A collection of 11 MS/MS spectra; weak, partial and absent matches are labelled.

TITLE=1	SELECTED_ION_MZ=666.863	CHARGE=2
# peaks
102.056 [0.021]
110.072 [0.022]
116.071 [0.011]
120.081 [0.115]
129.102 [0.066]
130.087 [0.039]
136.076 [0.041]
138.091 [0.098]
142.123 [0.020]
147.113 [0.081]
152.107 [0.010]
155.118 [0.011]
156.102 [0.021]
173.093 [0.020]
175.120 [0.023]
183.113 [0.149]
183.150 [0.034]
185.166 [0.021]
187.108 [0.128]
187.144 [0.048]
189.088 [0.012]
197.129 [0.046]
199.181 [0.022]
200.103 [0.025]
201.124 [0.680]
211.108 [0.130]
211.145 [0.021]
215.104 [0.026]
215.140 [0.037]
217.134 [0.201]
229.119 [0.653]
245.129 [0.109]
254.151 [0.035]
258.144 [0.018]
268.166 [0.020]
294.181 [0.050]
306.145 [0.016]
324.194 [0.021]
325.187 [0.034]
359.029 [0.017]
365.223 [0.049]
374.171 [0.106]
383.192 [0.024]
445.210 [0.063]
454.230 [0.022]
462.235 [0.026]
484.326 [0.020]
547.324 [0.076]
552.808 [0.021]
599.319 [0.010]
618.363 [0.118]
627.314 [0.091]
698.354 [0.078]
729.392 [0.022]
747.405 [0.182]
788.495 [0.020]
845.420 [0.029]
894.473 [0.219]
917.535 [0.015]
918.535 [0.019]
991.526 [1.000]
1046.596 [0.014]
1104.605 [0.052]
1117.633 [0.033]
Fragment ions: -
First choice: no confident match
Measured neutral mass: 1331.711 Da

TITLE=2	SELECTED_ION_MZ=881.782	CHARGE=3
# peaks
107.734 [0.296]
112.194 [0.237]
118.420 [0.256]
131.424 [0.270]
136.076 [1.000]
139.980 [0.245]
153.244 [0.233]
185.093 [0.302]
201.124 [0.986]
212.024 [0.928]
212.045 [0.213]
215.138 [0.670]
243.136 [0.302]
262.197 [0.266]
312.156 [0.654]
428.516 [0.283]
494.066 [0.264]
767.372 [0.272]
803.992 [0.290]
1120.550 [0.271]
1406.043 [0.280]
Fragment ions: -
First choice: not identified
Measured neutral mass: 2642.324 Da

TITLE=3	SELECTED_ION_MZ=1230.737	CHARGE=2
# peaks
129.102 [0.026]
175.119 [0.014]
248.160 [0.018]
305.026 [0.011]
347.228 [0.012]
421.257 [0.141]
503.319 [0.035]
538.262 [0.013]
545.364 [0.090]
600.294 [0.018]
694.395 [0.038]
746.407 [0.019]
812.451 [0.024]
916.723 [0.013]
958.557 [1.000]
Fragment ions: -
First choice: not identified
Measured neutral mass: 2459.459 Da

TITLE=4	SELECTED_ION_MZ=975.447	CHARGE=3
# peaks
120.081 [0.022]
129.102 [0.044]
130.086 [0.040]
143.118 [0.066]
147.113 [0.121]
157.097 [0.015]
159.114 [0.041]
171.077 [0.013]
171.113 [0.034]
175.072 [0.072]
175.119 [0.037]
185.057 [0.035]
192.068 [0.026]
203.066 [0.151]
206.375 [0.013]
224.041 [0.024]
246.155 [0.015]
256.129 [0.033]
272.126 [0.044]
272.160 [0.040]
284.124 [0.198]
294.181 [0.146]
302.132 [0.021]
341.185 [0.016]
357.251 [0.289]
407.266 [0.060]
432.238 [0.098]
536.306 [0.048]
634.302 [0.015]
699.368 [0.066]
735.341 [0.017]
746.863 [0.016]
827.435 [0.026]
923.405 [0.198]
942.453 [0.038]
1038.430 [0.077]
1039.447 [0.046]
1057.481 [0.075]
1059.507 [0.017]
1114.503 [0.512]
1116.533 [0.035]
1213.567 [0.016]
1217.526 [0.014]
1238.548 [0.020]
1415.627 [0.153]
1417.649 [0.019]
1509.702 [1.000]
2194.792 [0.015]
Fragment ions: -
First choice: unassigned
Measured neutral mass: 2923.319 Da

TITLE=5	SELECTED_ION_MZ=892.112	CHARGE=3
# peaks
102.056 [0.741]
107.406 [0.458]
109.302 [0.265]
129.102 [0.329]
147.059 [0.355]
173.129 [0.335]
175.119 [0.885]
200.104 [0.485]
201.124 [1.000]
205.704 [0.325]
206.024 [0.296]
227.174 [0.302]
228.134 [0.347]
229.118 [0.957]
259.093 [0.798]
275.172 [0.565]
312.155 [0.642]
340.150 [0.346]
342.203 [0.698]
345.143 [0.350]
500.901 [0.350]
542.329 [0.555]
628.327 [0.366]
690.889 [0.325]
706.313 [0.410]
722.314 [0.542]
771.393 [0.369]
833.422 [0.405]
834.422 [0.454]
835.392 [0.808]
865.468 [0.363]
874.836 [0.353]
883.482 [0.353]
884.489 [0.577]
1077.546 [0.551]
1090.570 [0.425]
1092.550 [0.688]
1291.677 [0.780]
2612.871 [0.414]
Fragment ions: -
First choice: no confident match
Measured neutral mass: 2673.314 Da

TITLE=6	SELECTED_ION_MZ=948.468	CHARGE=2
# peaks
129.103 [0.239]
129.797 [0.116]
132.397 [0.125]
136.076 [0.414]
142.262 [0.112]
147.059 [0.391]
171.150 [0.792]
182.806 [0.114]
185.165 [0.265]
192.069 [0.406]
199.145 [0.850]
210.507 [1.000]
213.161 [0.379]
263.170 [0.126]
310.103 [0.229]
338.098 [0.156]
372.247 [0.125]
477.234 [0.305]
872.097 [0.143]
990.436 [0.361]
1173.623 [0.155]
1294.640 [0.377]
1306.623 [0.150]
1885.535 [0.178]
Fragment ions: 1294.640 [y10], 1306.623 [b11], 129.103 [y1-H2O], 136.076 [imm. Y]
First choice: DSKTGLFYHAWDEAKK
Assignment confidence: low
Other possibilities: none in contention
Measured neutral mass: 1894.921 Da

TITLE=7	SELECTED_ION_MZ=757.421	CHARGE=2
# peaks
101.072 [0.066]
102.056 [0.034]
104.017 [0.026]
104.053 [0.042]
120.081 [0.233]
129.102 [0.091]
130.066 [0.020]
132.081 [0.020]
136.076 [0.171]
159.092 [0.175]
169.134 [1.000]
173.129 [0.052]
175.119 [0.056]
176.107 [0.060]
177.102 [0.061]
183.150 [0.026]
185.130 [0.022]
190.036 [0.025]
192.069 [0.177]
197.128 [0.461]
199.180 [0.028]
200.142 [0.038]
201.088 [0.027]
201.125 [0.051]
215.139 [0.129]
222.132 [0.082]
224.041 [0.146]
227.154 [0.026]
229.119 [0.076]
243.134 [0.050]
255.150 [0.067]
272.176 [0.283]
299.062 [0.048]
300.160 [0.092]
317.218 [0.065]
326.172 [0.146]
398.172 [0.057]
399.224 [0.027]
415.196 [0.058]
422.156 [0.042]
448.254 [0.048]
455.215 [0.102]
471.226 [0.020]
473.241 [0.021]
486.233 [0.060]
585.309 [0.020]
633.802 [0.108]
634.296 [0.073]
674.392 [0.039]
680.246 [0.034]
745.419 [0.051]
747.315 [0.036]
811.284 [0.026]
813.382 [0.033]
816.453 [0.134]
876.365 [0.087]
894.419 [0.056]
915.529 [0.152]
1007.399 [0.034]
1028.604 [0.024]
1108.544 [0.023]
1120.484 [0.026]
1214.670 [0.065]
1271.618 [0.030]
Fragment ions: 317.218 [y3], 745.419 [y8], 816.453 [y9], 915.529 [y10], 1028.604 [y11], 1214.670 [y13], 415.196 [b3], 486.233 [b4], 129.102 [y1-H2O], 272.176 [a2], 159.092 [imm. W]
First choice: WIDALVAASGNVGIK
Assignment confidence: very high
Other possibilities: none in contention
Modified residues: none; Theoretical neutral mass: 1512.8300 Da; Share of listed intensity explained: 20%; Backbone bonds with an ion: 7 of 14; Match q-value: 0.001; Protein match: Probable oxidoreductase YyaE (yyaE, P37519); Position in protein: 303-317; Measured neutral mass: 1512.827 Da; Order not fixed by the main ion series: W1-I2, A8-V12, G13-K15

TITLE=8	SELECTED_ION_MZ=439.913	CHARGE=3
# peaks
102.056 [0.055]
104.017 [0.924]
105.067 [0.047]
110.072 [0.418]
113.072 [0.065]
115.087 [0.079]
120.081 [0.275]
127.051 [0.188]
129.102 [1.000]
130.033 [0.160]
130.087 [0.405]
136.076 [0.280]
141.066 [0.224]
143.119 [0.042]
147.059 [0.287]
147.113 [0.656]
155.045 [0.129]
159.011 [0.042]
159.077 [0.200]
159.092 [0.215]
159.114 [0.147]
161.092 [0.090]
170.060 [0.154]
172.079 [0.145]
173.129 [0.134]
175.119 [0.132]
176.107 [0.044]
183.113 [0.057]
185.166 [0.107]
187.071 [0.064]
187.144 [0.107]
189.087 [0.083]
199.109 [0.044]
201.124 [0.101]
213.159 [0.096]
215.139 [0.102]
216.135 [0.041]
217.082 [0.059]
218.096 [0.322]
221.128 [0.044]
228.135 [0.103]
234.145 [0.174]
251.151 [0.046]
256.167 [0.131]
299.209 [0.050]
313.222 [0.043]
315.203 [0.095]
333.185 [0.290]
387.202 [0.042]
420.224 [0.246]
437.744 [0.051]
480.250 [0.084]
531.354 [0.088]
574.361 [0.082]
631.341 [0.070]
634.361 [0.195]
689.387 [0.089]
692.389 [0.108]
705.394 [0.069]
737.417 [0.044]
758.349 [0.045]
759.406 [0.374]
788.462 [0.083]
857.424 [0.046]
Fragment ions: -
First choice: not identified
Measured neutral mass: 1316.717 Da

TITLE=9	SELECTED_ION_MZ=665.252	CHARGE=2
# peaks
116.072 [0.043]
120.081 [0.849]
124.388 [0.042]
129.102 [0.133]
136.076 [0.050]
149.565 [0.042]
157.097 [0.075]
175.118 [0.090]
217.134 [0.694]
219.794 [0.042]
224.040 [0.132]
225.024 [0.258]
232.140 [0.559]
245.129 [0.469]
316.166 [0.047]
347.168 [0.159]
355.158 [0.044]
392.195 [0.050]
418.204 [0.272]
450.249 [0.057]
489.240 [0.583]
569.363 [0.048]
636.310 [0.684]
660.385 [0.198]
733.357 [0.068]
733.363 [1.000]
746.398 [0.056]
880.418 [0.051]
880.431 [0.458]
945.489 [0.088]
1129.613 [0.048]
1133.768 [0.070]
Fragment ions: -
First choice: unknown
Measured neutral mass: 1328.489 Da

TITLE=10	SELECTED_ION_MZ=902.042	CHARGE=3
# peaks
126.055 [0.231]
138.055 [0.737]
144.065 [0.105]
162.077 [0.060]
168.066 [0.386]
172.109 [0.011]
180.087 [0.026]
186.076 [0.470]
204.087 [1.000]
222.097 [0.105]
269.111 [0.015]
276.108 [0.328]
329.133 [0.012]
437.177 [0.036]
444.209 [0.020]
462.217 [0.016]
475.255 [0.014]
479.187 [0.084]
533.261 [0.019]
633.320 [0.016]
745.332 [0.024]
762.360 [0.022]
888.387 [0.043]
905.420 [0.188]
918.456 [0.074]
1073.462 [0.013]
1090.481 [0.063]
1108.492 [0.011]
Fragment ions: -
First choice: no peptide assigned
Measured neutral mass: 2703.104 Da

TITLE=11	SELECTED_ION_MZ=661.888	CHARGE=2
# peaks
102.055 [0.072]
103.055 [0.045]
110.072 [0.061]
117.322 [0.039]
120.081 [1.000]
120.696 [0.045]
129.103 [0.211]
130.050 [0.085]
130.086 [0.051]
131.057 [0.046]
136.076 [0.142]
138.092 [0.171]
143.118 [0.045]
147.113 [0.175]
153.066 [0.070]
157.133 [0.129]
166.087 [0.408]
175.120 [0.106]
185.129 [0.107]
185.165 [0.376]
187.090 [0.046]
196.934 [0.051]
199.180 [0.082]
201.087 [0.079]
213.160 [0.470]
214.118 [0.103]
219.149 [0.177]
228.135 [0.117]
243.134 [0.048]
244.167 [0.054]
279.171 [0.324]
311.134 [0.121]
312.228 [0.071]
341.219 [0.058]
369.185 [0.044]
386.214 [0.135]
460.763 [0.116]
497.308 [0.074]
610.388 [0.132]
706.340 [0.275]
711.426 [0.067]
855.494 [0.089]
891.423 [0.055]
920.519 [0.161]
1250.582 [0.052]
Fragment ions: -
First choice: no peptide assigned
Measured neutral mass: 1321.761 Da

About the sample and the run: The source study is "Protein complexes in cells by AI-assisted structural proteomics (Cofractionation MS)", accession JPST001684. The analysed material came from Bacillus subtilis subsp. subtilis str. 168. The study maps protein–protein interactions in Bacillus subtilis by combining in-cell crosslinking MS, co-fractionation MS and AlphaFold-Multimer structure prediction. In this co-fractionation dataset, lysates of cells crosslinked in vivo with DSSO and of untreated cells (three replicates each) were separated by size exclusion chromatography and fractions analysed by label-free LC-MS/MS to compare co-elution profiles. Proteins were subjected to digestion with trypsin. Measured on Q Exactive.